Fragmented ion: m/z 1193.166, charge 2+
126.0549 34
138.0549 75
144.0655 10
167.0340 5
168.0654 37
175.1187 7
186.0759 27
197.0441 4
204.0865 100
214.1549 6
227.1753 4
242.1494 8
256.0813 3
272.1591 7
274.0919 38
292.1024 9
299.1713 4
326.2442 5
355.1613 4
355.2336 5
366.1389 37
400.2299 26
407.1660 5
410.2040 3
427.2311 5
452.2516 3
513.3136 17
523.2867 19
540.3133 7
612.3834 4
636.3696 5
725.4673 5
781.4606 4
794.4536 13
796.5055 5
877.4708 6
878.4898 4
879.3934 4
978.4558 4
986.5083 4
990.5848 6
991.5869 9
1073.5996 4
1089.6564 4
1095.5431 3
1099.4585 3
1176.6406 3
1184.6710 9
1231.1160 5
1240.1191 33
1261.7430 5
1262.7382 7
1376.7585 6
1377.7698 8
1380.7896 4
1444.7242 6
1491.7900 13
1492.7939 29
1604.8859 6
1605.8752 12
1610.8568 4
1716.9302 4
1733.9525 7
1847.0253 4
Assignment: QLINALQIN(+0.98)N(+0.98)TAVGHALVLPAGR - near certain, 98%
Molecular formula: C105H177N31O32; Calculated mass: 2384.3176 Da; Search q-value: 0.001; Protein match: Collagen alpha-3(VI) chain (COL6A3, P12111); Residues: 2550-2572; Taxon: Homo sapiens; Observed mass: 2384.317 Da; Order not shown by the fragments: Q1-L2, N4-A5, L6-Q7, T11-A12, G14-H15, P20-G22
Explained peaks:
175.1187: y(1)
214.1549: a(2)
242.1494: b(2)
272.1591: int(TAV)
299.1713: int(INA)
326.2442: int(LVL)
355.2336: b(3)
400.2299: y(4)
427.2311: int(NALQ)
452.2516: b(4)-NH3
513.3136: y(5)
523.2867: b(5)-NH3
540.3133: b(5)
612.3834: y(6)
636.3696: b(6)-NH3
725.4673: y(7)
781.4606: b(7)
796.5055: y(8)
990.5848: y(10)
1089.6564: y(11)
1261.7430: y(13)
1262.7382: y(13) iso1
1376.7585: y(14)
1377.7698: y(14) iso1
1491.7900: y(15)
1604.8859: y(16)

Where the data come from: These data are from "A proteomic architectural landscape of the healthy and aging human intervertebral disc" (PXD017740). Sampled organism(s): Homo sapiens. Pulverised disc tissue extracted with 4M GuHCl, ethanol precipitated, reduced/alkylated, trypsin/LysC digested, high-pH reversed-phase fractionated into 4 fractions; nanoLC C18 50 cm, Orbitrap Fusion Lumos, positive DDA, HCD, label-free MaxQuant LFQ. Experimental condition: material: intervertebral disc; extract: 4M guanidine hydrochloride extract, tryptic peptides; fraction: high pH reversed-phase fraction 2. Digested with trypsin. Spectra were recorded on Orbitrap Fusion Lumos using HCD fragmentation.